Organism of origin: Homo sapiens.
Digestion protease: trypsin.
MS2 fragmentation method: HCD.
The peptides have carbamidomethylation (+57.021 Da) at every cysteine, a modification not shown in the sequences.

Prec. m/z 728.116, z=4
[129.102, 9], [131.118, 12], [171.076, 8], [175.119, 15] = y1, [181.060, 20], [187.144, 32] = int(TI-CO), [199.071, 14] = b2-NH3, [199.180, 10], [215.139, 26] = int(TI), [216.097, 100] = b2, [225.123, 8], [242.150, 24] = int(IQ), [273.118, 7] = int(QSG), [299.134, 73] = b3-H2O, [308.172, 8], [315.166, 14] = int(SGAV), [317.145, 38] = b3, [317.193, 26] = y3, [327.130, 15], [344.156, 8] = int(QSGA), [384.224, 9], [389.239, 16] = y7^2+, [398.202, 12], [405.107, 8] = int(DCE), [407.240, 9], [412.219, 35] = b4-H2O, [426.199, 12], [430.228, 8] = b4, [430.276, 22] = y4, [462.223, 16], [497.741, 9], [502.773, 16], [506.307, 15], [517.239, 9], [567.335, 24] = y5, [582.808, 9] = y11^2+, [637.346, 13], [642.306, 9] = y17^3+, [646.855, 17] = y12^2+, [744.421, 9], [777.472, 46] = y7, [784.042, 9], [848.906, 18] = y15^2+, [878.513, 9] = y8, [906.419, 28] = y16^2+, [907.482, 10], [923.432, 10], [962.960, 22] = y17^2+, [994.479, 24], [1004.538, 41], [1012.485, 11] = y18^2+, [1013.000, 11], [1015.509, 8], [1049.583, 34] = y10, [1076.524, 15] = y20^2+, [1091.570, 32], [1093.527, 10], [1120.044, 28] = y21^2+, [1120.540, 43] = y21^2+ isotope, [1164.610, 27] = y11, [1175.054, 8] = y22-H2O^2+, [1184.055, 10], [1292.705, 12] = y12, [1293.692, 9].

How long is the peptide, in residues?
27 residues long.

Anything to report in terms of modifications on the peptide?
Yes. Modification entry: deamidation on N17.

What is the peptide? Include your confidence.
SQTIIQSGAVIDCEDKN(deam)GNTPLHIAAR [98%]

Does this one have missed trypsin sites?
1; cleavage was missed after K16.